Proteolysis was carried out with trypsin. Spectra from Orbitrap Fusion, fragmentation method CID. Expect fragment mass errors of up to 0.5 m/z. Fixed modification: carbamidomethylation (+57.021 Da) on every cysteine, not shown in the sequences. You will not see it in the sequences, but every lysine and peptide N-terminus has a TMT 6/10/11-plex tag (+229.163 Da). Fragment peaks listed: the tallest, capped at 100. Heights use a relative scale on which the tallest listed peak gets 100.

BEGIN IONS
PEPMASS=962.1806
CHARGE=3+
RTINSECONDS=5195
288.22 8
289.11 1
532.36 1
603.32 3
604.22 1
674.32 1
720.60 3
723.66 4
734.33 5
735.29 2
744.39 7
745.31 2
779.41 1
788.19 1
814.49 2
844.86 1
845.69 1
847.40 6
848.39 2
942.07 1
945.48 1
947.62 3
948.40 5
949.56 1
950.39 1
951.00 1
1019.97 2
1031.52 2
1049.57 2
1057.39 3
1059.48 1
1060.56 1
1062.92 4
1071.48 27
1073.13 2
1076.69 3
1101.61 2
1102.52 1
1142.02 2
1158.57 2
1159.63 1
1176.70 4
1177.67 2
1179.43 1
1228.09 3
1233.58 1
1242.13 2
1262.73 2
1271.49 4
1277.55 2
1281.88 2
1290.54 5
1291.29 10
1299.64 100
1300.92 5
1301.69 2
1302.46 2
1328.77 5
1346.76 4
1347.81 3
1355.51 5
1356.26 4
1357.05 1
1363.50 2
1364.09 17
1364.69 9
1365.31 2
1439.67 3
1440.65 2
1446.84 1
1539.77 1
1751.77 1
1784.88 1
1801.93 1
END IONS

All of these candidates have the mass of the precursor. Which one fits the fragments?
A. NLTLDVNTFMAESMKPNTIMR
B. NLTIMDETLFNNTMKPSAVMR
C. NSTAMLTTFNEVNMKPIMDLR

(C)
Compare the matched b and y ions: 6 for A, 4 for B and 24 for C.

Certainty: almost certain, 99%
Fragment ions:
- 288.22: y_2
- 603.32: b_4
- 604.22: b_4 M+1
- 720.60: b_11(2+)
- 723.66: y_10(2+)
- 734.33: b_5
- 735.29: b_5 M+1
- 744.39: y_6
- 745.31: y_6 M+1
- 847.40: b_6
- 848.39: b_6 M+1
- 948.40: b_7
- 949.56: b_7 M+1
- 1031.52: b_8-H2O
- 1071.48: b_15(2+)
- 1228.09: y_19(2+)
- 1271.49: y_20(2+)
- 1299.64: b_19(2+)
- 1328.77: y_9-H2O
- 1346.76: y_9
- 1347.81: y_9 M+1
- 1439.67: b_11
- 1440.65: b_11 M+1